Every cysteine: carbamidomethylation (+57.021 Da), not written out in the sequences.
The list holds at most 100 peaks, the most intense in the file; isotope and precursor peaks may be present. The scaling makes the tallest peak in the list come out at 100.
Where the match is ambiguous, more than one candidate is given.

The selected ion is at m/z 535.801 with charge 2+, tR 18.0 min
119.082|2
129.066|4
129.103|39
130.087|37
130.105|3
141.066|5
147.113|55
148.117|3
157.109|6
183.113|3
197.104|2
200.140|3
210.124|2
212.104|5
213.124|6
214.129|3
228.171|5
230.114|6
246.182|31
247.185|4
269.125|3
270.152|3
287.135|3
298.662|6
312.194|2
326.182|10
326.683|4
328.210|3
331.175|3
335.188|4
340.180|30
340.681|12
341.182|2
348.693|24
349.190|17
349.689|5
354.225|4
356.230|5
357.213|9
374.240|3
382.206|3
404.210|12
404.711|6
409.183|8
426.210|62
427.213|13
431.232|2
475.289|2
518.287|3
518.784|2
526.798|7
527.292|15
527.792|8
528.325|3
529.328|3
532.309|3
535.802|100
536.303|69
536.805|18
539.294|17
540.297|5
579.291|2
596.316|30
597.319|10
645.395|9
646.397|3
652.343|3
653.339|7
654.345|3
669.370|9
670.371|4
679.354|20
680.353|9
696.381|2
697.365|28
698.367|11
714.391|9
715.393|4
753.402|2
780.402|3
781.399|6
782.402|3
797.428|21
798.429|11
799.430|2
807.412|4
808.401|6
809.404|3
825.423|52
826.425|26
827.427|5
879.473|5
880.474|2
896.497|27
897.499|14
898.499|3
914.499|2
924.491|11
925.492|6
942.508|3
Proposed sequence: RGPDLGTQVK (0.99)
Formula: C45H79N15O15
Calculated mass: 1069.5880 Da
Backbone bonds with an ion: 7 of 9
Measured neutral mass: 1069.587 Da
Order not fixed by the main ion series: G2-D4
Annotation:
y1-H2O 129.103
y1-NH3 130.087
y1-H2O isotope 130.105
y1 147.113
y1 isotope 148.117
b2-NH3 197.104
internal TQ-H2O 212.104
y2-H2O 228.171
internal TQ 230.114
y2 246.182
y2 isotope 247.185
internal GTQ-H2O 269.125
b5^2+ 270.152
internal GTQ 287.135
b6^2+ 298.662
b7-H2O^2+ 340.180
b7-H2O^2+ isotope 340.681
b7-H2O^2+ 2nd isotope 341.182
b7^2+ 349.190
b7^2+ isotope 349.689
y3-H2O 356.230
y3-NH3 357.213
y3 374.240
b8-H2O^2+ 404.210
b8-H2O^2+ isotope 404.711
b4-NH3 409.183
b4 426.210
b4 isotope 427.213
y4 475.289
p-H2O^2+ 526.798
p-NH3^2+ 527.292
p-NH3^2+ isotope 527.792
y5 532.309
p^2+ 535.802
p^2+ isotope 536.303
p^2+ 2nd isotope 536.805
b5 539.294
b5 isotope 540.297
b6-NH3 579.291
b6 596.316
b6 isotope 597.319
y6 645.395
y6 isotope 646.397
a7 669.370
a7 isotope 670.371
b7-H2O 679.354
b7-H2O isotope 680.353
b7 697.365
b7 isotope 698.367
a8 797.428
a8 isotope 798.429
a8 2nd isotope 799.430
b8-H2O 807.412
b8-NH3 808.401
b8-NH3 isotope 809.404
b8 825.423
b8 isotope 826.425
b8 2nd isotope 827.427
a9 896.497
a9 isotope 897.499
a9 2nd isotope 898.499
y9 914.499
b9 924.491
b9 isotope 925.492

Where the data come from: Experimental condition: run type: standard. Fragmented by HCD. The peptides are synthetic standards.